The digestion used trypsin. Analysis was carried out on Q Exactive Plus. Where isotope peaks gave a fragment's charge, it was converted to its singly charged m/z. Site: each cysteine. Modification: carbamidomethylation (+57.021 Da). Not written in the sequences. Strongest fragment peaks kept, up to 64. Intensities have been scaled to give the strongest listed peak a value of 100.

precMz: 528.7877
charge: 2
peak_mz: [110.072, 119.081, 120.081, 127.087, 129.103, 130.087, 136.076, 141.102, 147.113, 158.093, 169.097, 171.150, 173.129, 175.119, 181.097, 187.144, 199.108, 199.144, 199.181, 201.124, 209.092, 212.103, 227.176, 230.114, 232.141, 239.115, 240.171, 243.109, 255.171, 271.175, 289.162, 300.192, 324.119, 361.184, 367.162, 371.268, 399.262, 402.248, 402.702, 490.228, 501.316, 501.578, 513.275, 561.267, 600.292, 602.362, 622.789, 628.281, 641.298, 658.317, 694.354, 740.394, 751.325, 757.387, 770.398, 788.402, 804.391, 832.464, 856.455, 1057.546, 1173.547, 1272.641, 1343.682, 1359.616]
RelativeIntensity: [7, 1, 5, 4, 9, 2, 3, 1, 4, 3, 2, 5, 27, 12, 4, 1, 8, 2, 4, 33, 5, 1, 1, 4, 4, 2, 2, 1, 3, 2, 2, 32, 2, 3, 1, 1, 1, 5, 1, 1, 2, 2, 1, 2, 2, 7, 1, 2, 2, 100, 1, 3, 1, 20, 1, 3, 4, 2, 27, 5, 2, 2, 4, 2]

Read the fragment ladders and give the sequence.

Precursor (2+) at m/z 528.7877: neutral mass 1055.561 Da.

y series | from C-terminus | start H2O + H+ (19.018):
y1 175.119: +156.101 = R
y2 232.141: +57.022 = G
y3 361.184: +129.043 = E
y4 490.228: +129.044 = E
y5 561.267: +71.039 = A
y6 658.317: +97.050 = P
y7 757.387: +99.070 = V
y8 856.455: +99.068 = V
MH+ - last y ion: 200.11 = a gap, perhaps L/I + S, or T + V

Take a proton (1.007) as the start and read the b series from the N-terminus:
b2 201.124: +200.117 = a gap, perhaps L/I + S, or T + V
b3 300.192: +99.068 = V
b4 399.262: +99.070 = V

Result: [200.117]VVPAEEGR, incomplete where a mass is shown.

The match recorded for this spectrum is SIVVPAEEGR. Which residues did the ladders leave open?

SI accounts for the 200.117 gap (calc. 200.116).
Total: 1055.561 Da calculated, 1055.561 Da from the precursor.

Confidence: confident, 99%
Assignments: 141.102 [internal-PA-CO], 158.093 [y1-NH3], 169.097 [internal-PA], 171.150 [internal-VV-CO], 173.129 [a2], 175.119 [y1], 199.144 [internal-VV], 201.124 [b2], 232.141 [y2], 300.192 [b3], 361.184 [y3], 371.268 [a4], 399.262 [b4], 490.228 [y4], 561.267 [y5], 658.317 [y6], 757.387 [y7], 856.455 [y8]